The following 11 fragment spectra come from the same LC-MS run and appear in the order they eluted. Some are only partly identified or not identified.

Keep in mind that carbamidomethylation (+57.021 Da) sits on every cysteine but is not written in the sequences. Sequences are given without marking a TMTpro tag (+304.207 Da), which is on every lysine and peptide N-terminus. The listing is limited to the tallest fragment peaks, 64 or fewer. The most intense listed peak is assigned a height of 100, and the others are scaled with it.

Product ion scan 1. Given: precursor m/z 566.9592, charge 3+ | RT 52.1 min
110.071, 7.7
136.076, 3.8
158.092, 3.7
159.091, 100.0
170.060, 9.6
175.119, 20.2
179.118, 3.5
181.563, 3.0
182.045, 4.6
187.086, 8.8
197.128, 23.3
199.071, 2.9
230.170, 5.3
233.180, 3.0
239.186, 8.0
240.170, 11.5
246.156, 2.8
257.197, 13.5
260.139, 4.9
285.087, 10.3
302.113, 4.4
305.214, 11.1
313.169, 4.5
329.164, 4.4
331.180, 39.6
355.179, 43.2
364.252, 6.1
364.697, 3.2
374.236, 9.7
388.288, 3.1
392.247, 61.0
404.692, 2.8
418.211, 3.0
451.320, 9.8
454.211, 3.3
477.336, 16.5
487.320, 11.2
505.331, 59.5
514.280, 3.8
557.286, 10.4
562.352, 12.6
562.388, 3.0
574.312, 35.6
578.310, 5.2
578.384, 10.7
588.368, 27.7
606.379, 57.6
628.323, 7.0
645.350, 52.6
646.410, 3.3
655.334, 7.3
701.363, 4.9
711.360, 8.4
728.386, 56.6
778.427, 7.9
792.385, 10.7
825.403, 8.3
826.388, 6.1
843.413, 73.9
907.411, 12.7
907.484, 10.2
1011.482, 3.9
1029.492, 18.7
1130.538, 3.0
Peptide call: no confident match

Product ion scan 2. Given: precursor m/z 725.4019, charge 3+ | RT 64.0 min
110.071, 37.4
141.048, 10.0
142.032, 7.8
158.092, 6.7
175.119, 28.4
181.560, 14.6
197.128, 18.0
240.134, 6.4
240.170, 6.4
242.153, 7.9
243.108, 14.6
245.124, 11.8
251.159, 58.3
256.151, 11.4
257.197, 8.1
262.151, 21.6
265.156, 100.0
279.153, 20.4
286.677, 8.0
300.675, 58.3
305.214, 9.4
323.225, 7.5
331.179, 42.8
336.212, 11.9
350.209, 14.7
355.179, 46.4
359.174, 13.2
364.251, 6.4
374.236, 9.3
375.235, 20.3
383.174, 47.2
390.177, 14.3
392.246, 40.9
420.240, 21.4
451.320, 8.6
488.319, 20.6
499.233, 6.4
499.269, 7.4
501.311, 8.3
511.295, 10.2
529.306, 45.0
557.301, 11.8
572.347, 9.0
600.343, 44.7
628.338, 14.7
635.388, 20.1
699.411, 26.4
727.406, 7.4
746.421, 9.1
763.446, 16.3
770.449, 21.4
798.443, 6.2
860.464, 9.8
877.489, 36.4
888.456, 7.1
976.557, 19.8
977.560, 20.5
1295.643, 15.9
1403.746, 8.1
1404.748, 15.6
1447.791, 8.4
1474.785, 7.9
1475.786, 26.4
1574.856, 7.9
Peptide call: DHLVRVAN[Deamidated]EAEFILSR (prob. 0.60); else DHLVRVANEAEFILSR via the M+1 peak (prob. 0.25)
Deamidation and a 13C precursor both add about 1 Da.
Protein's organism: Homo sapiens
Fragment annotation, taking the likeliest candidate:
110.071  imm. H
158.092  y1-NH3
175.119  y1
245.124  y2-NH3
262.151  y2
279.153  b2 2+
305.214  intact tag
375.235  y3
392.246  a1
420.240  b1
488.319  y4
529.306  a2
557.301  b2
635.388  y5
746.421  y6-H2O

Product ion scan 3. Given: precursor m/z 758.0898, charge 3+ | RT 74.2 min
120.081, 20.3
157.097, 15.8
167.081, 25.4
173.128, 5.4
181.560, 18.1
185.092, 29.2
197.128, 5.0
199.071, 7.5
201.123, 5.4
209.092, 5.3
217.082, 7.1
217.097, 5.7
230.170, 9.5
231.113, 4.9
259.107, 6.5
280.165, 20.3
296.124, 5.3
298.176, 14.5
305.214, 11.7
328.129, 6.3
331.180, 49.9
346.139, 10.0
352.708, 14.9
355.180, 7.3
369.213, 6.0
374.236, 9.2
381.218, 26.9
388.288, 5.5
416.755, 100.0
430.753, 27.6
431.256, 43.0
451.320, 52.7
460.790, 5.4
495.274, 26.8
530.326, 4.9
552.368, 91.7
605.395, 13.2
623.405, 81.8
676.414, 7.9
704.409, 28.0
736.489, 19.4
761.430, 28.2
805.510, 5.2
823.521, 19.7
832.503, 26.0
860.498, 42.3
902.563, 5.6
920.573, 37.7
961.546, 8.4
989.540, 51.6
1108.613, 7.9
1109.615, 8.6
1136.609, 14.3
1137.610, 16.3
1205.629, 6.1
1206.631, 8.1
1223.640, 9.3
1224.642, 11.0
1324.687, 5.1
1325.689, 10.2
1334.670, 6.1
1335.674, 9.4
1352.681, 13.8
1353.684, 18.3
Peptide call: GWAAAVTFHPRAGAELRR via the M+2 peak (prob. 0.55); else ASGSSQRMLQWLATK (prob. 0.10)
The evidence is split between these peptides.
Fragment annotation, taking the likeliest candidate:
120.081  imm. F
305.214  intact tag
761.430  b5
832.503  a6
860.498  b6
961.546  b7
1108.613  b8
1109.615  b8 M+1
1324.687  b10-H2O
1325.689  b10-H2O M+1

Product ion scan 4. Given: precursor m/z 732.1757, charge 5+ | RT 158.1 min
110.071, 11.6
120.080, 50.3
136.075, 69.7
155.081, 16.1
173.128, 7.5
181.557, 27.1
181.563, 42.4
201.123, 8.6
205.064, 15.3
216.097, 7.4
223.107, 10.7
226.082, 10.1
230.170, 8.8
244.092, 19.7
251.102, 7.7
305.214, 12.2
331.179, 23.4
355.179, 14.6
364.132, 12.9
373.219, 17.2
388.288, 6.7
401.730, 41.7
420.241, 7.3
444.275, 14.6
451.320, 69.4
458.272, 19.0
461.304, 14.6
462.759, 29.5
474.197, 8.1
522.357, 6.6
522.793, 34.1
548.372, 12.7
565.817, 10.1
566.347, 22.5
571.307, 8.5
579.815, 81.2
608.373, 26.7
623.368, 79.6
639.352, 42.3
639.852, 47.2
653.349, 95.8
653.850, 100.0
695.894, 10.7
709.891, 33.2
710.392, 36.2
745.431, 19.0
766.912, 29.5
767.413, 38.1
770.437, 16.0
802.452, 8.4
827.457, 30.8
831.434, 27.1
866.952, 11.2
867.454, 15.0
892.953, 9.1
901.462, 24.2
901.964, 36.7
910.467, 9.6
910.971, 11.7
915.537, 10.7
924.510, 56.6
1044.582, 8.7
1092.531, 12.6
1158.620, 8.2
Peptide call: GVFHGIENFINEASYMSILGM[Oxidation]TPGFGDK via the M+1 peak (prob. 0.60); else GVFHGIENFINEASYM[Oxidation]SILGMTPGFGDK via the M+1 peak (prob. 0.40)
The peaks do not settle the modification site.
Protein's organism: Homo sapiens
Fragment annotation, taking the likeliest candidate:
110.071  imm. H
120.080  imm. F
136.075  imm. Y
155.081  int. PG
173.128  int. SI-CO
201.123  int. SI
205.064  int. GM[Oxidation]
216.097  int. EN-CO
223.107  int. SY-CO
226.082  int. EN-H2O
244.092  int. EN
251.102  int. SY
305.214  intact tag
373.219  b4 2+
401.730  b5 2+
451.320  y1
458.272  b6 2+
461.304  b2
462.759  y6 2+
474.197  int. PGFGD
522.793  b7 2+
566.347  y2
571.307  b8-NH3 2+
579.815  b8 2+
608.373  b3
623.368  y3
653.349  b9 2+
653.850  b9 2+ M+1
709.891  b10 2+
710.392  b10 2+ M+1
745.431  b4
766.912  b11 2+
767.413  b11 2+ M+1
770.437  y4
802.452  b5
827.457  y5
831.434  b12 2+
866.952  b13 2+
867.454  b13 2+ M+1
901.462  b14-H2O 2+
901.964  b14-H2O 2+ M+1
910.467  b14 2+
910.971  b14 2+ M+1
915.537  b6
924.510  y6
1044.582  b7
1092.531  b17-NH3 2+
1158.620  b8

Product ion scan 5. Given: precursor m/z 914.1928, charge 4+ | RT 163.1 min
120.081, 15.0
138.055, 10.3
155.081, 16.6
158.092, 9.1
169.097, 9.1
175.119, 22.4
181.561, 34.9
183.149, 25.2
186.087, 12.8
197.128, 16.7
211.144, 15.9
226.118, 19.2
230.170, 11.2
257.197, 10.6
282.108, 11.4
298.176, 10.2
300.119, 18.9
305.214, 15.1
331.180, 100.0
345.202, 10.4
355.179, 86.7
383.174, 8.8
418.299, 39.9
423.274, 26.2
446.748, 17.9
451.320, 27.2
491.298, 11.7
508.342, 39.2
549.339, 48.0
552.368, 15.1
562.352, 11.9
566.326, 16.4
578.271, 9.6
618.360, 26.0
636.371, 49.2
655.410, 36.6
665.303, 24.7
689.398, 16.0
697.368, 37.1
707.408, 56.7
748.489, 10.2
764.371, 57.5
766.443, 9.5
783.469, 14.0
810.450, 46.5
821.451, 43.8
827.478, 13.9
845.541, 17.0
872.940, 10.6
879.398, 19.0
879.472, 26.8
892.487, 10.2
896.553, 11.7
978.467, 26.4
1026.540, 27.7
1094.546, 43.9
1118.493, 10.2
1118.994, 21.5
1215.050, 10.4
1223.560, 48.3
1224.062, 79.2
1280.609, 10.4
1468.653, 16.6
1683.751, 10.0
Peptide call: LMSANASDLPLNIECFM[Oxidation]NDLDVSSKMN (prob. 0.45); else LMSANASDLPLNIECFMNDLDVSSKM[Oxidation]N (prob. 0.40)
The peaks do not settle the modification site.
Protein's organism: Homo sapiens
Fragment annotation, taking the likeliest candidate:
120.081  imm. F
305.214  intact tag
418.299  b1
549.339  b2
618.360  b3-H2O
636.371  b3
689.398  b4-H2O
707.408  b4
821.451  b5
892.487  b6
1094.546  b8

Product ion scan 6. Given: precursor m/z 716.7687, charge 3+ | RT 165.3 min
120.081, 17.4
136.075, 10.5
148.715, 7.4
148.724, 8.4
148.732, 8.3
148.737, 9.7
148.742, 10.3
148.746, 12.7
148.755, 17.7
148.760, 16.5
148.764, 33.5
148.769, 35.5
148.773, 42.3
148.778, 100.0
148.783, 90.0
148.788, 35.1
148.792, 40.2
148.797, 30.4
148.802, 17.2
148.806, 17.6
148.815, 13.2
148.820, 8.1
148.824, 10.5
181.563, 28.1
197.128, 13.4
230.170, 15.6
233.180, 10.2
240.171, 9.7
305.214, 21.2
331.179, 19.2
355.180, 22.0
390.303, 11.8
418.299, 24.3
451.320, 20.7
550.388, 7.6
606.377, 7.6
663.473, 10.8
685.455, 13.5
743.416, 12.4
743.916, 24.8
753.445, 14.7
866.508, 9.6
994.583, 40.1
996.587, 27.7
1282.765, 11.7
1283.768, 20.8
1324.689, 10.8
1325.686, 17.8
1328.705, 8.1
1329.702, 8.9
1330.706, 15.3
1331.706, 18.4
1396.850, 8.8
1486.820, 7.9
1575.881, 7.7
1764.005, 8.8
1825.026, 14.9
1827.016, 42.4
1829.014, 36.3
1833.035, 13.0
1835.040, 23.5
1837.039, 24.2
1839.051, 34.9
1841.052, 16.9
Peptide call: LTSFIGAIAIGDLVK with a sodium ion in place of a proton (+21.982 Da) (unlocalised) (prob. 0.40)
Fragment annotation:
120.081  imm. F
305.214  intact tag
390.303  a1
418.299  b1
451.320  y1
550.388  y2
606.377  b3
663.473  y3
753.445  b4
994.583  b7
1282.765  y10

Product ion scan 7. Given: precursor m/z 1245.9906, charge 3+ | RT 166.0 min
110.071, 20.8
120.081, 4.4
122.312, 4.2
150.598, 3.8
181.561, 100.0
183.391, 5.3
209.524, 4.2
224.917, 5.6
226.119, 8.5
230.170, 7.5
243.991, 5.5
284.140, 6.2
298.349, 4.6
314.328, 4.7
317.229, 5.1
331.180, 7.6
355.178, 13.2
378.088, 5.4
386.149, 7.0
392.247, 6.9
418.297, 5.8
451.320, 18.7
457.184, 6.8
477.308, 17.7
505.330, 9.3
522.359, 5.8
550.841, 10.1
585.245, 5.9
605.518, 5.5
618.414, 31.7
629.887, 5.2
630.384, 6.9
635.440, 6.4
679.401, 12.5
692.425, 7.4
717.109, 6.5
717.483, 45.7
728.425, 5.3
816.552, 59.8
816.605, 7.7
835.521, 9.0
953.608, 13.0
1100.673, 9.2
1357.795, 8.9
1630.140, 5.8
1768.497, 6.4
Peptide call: SLLVVHFWAPWAPQCAQMNEVMAELAK via the M+1 peak (prob. 0.85)
Modifications: only the fixed ones | Cleavages seen: 12 of 26 | Protein's organism: Homo sapiens
Fragment annotation:
110.071  imm. H
120.081  imm. F
226.119  int. PQ
284.140  int. PW
355.178  int. WAP
386.149  int. PQC
392.247  b1
451.320  y1
457.184  int. APQC
477.308  b6 2+
505.330  b2
522.359  y2
550.841  b7 2+
585.245  int. PQCAQ
618.414  b3
635.440  y3
679.401  b9 2+
717.483  b4
816.552  b5
835.521  y5
953.608  b6
1100.673  b7
1357.795  b9

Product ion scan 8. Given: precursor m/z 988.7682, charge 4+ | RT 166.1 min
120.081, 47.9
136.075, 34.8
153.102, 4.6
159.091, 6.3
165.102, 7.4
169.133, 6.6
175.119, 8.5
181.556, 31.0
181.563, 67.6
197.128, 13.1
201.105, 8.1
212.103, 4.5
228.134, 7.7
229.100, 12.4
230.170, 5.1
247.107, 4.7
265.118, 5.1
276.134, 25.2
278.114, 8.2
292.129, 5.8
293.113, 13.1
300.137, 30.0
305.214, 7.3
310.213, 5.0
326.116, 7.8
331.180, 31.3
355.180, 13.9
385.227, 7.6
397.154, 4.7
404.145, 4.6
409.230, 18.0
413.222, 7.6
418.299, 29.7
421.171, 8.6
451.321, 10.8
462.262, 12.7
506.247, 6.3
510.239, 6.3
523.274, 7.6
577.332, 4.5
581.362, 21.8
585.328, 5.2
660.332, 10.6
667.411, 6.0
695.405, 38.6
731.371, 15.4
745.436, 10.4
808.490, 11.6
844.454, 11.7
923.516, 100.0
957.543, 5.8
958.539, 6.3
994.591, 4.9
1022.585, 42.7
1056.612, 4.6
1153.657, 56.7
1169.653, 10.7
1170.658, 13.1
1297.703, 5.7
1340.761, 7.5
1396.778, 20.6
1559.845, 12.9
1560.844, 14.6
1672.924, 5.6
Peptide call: LYNLDVFQYELYN[Deamidated]PMALYGSVPVLLAHNPHR (prob. 0.50); else LYNLDVFQYELYNPMALYGSVPVLLAHNPHR via the M+1 peak (prob. 0.35)
Deamidation and a 13C precursor both add about 1 Da.
Protein's organism: Homo sapiens
Fragment annotation, taking the likeliest candidate:
120.081  imm. F
136.075  imm. Y
169.133  int. VP-CO
175.119  y1
197.128  int. VP
201.105  int. PM-CO
212.103  int. NP
228.134  int. NL
229.100  int. PM
265.118  int. YE-CO
276.134  int. FQ
278.114  int. YN
292.129  int. QY
293.113  int. YE
300.137  int. PMA
305.214  intact tag
310.213  int. PVL
385.227  y10 3+
409.230  y3
413.222  int. PMAL
418.299  b1
421.171  int. QYE
506.247  y4-NH3
523.274  y4
577.332  y10 2+
581.362  b2
660.332  y5
667.411  a3
695.405  b3
731.371  y6
808.490  b4
844.454  y7
923.516  b5
957.543  y8
958.539  y8 M+1
994.591  a6
1022.585  b6
1056.612  y9
1153.657  y10
1169.653  b7
1170.658  b7 M+1
1297.703  b8
1396.778  y13
1559.845  y14
1560.844  y14 M+1
1672.924  y15

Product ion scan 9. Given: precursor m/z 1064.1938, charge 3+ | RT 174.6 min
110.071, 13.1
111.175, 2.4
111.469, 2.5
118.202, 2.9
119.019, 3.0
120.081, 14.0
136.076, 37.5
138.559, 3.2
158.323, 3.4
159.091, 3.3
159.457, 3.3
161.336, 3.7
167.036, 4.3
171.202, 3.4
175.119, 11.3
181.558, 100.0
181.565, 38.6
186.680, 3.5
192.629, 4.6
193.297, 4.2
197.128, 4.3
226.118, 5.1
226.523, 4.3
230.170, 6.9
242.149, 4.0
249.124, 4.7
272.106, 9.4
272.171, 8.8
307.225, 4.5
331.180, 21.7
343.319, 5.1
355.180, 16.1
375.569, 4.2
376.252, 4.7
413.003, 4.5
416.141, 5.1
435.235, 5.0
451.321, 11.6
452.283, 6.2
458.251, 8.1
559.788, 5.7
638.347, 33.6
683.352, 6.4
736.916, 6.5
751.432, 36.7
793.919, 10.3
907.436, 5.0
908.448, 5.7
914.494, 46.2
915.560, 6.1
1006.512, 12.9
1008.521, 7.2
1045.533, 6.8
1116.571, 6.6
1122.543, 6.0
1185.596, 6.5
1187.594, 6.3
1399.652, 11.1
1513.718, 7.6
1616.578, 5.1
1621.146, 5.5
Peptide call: FADIYMASLSCLLNYDVSHTFYPR via the M+3 peak (prob. 0.98)
Modifications: only the fixed ones | Cleavages seen: 12 of 23 | Protein's organism: Homo sapiens
Fragment annotation:
110.071  imm. H
120.081  imm. F
136.076  imm. Y
175.119  y1
272.171  y2
435.235  y3
452.283  b1
638.347  b3
683.352  y5
751.432  b4
907.436  y7
914.494  b5
1006.512  y8
1045.533  b6
1116.571  b7
1185.596  b8-H2O

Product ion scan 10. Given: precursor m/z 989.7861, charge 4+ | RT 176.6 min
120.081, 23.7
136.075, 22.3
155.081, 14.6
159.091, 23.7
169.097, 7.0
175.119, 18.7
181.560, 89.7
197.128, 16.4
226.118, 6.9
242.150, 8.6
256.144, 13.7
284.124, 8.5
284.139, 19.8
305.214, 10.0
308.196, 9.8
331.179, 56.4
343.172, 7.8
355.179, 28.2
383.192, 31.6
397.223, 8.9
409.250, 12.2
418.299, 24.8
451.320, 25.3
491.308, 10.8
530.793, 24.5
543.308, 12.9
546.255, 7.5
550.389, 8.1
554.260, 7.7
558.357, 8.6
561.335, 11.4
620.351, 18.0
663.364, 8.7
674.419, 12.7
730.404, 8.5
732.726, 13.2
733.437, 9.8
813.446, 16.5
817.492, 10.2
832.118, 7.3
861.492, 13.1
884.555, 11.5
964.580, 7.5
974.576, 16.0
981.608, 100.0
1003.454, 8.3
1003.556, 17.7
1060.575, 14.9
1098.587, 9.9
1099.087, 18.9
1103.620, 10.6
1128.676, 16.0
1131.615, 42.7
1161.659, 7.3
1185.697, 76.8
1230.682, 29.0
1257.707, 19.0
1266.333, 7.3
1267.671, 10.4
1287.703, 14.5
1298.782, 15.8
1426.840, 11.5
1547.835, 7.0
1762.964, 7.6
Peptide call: AVRPWQWAWRPPPFDTLTTSPWLQLFINAR via the M+1 peak (prob. 0.55); else AVRPWQ[Deamidated]WAWRPPPFDTLTTSPWLQLFINAR (prob. 0.05)
Deamidation and a 13C precursor both add about 1 Da.
Fragment annotation, taking the likeliest candidate:
120.081  imm. F
159.091  imm. W
175.119  y1
305.214  intact tag
343.172  y3-NH3
620.351  y5
733.437  y6
861.492  y7
974.576  y8
1257.707  y10

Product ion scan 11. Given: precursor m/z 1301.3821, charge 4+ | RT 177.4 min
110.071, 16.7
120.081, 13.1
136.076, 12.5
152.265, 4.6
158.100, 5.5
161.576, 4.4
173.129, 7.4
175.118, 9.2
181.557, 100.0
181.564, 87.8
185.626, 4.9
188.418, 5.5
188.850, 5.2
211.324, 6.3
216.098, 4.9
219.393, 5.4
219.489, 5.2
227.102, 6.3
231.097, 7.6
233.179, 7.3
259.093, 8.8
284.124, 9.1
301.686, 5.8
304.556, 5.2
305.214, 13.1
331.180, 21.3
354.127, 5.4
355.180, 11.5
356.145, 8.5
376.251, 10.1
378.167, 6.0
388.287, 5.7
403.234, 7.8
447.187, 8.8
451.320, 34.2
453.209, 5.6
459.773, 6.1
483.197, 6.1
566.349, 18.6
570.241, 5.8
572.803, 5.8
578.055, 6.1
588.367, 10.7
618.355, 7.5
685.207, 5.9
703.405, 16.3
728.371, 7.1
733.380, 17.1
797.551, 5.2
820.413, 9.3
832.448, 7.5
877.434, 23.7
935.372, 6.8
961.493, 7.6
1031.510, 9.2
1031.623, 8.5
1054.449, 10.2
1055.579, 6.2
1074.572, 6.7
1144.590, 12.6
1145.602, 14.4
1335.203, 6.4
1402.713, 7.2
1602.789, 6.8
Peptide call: ANQDSGPGLSLEEFIAFEHPEEVDYMTEFVIQEALEEHDK via the M+1 peak (prob. 0.90)
Modifications: only the fixed ones | Cleavages seen: 16 of 39 | Protein's organism: Homo sapiens
Fragment annotation:
110.071  imm. H
120.081  imm. F
136.076  imm. Y
305.214  intact tag
356.145  int. PEE
376.251  b1
378.167  int. VDY
451.320  y1
566.349  y2
570.241  int. PEEVD
618.355  b3
703.405  y3
733.380  b4
820.413  b5
832.448  y4
877.434  b6
961.493  y5
1031.510  b8
1074.572  y6
1144.590  b9
1145.602  y7
1402.713  y9
1602.789  b13

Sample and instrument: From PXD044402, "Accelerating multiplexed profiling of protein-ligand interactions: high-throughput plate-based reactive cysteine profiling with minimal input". Sample species: Homo sapiens. Recorded for this sample: strain: HEK293T; material: cell lysate; extract: DBIA-labelled cysteine peptides, streptavidin enrichment. Protease: trypsin. Instrument and fragmentation method: Orbitrap Eclipse, HCD.